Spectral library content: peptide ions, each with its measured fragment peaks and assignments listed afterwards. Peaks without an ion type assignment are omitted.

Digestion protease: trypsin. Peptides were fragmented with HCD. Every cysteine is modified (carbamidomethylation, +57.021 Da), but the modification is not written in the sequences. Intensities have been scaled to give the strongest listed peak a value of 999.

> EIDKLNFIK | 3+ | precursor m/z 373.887
120.081 434 "Imm-F"; 129.102 999 "y_1-H2O+"; 130.087 371 "y_1-NH3+"
147.113 576 "y_1+"; 215.140 143 "a_2+"; 225.124 58 "b_2-H2O+"
242.188 38 "y_2-H2O+"; 260.197 170 "y_2+"; 261.159 87 "y_4++"
381.747 118 "y_6++"; 407.267 94 "y_3+"; 430.255 38 "y_7-H2O++"
430.752 65 "y_7-NH3++"; 439.261 187 "y_7++"; 468.245 27 "b_4-H2O+"
471.258 25 "DKLN internal"; 504.286 92 "y_4-NH3+"; 521.309 136 "y_4+"
581.331 113 "b_5-H2O+"; 617.370 62 "y_5-NH3+"; 634.397 230 "y_5+"
877.510 28 "y_7+"
ID confidence: 99%

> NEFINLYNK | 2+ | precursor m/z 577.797
120.081 999 "Imm-F"; 129.102 842 "y_1-H2O+"; 130.087 277 "y_1-NH3+"
136.076 865 "Imm-Y"; 147.113 698 "y_1+"; 216.098 693 "a_2+"
226.083 391 "b_2-H2O+"; 244.093 657 "b_2+"; 244.126 115 "y_2-NH3+"
261.157 687 "y_2+"; 375.202 258 "FIN internal"; 391.161 203 "b_3+"
424.219 438 "y_3+"; 537.305 206 "y_4+"; 634.321 104 "y_5-NH3+"
651.352 570 "y_5+"; 764.429 386 "y_6+"; 911.501 514 "y_7+"
ID confidence: 99%

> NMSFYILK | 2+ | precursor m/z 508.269
120.081 677 "Imm-F"; 129.102 749 "y_1-H2O+"; 130.086 428 "y_1-NH3+"
136.076 999 "Imm-Y"; 147.113 823 "y_1+"; 218.096 541 "a_2+"
229.065 150 "b_2-NH3+"; 246.091 125 "b_2+"; 260.197 547 "y_2+"
373.282 279 "y_3+"; 398.173 328 "SFY internal"; 511.255 178 "SFYI internal"
536.344 221 "y_4+"; 683.413 249 "y_5+"; 770.448 569 "y_6+"
ID confidence: 99%

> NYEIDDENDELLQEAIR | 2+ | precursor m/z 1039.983
173.093 136 "EA-CO internal"; 175.119 407 "y_1+"; 183.078 147 "EA-H2O internal"
201.087 217 "EA internal"; 250.119 919 "a_2+"; 261.087 253 "b_2-NH3+"
278.115 999 "b_2+"; 293.114 127 "YE internal"; 359.241 178 "y_3+"
390.129 116 "b_3-NH3+"; 407.156 788 "b_3+"; 488.286 255 "y_4+"
616.348 440 "y_5+"; 729.428 342 "y_6+"; 842.523 213 "y_7+"
971.562 157 "y_8+"; 1086.587 226 "y_9+"; 1200.622 368 "y_10+"
1329.655 186 "y_11+"; 1427.678 119 "y_12-NH3+"; 1444.690 247 "y_12+"
1542.722 110 "y_13-NH3+"; 1559.724 767 "y_13+"; 1672.786 426 "y_14+"
1801.823 205 "y_15+"
ID confidence: 99%

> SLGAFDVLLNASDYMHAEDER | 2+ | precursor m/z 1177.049
175.119 322 "y_1+"; 201.123 319 "b_2+"; 258.145 650 "b_3+"
304.163 783 "y_2+"; 391.159 283 "GAFD internal"; 573.271 297 "b_6-H2O+"
619.268 411 "y_5+"; 672.337 352 "b_7-H2O+"; 756.319 592 "y_6+"
1050.432 457 "y_8+"; 1165.457 396 "y_9+"; 1252.478 553 "y_10+"
1437.569 999 "y_12+"; 1550.659 950 "y_13+"; 1663.734 294 "y_14+"
ID confidence: 99%